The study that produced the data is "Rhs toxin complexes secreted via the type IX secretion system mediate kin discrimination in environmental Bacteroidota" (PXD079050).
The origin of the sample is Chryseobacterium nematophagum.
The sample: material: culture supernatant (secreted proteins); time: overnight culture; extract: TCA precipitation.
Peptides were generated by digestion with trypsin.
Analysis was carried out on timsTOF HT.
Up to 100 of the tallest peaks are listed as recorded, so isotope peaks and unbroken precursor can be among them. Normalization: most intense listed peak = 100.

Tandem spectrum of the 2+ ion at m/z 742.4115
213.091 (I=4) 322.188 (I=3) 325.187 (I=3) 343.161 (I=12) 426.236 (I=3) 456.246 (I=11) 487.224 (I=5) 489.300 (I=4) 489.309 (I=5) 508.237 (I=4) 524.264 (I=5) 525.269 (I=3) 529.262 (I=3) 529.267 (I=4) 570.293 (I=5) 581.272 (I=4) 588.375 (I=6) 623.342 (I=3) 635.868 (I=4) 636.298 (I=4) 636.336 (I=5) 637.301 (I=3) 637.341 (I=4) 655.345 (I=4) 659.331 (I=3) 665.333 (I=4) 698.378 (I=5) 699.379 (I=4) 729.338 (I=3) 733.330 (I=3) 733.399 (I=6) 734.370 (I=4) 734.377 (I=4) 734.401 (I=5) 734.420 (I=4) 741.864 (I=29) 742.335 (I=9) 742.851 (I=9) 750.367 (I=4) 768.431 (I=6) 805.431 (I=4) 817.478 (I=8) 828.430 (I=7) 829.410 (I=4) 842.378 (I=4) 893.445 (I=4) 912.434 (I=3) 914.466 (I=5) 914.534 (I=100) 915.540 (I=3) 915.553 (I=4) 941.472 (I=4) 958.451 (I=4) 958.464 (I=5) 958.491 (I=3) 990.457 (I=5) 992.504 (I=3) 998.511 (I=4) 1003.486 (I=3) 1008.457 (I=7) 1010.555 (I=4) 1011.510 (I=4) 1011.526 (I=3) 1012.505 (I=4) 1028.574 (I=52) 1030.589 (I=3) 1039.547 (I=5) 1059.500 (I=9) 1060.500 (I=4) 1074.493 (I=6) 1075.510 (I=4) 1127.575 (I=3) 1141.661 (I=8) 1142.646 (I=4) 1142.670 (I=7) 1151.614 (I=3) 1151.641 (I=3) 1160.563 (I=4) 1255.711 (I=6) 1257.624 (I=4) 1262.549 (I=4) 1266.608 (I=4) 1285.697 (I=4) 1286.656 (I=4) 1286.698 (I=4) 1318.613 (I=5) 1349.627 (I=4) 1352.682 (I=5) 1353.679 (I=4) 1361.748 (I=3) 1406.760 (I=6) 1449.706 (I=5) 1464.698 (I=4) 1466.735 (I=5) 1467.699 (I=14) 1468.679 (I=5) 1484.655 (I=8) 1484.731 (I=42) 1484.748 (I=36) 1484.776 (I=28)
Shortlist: {"DLNLNPTQVTQIK": "high"}
Precursor mass error: +2.9 ppm
Share of listed intensity explained: 33%
Cleavages seen: 7 of 12
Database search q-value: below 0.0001
Observed mass: 1482.808 Da
Stretches of unproven order: D1-L2, T7-Q8, T10-K13
Labelled peaks: 325.187 (int LNP); 343.161 (b3+); 426.236 (int LNPT); 456.246 (b4+); 489.300 (y4+); 570.293 (b5+); 588.375 (y5+); 655.345 (int PTQVTQ); 733.399 (prec-H2O++); 750.367 (b7-H2O+); 817.478 (y7+); 914.534 (y8+); 915.540 (y8+ 13C); 1010.555 (y9-H2O+); 1028.574 (y9+); 1141.661 (y10+); 1142.670 (y10+ 13C); 1255.711 (y11+)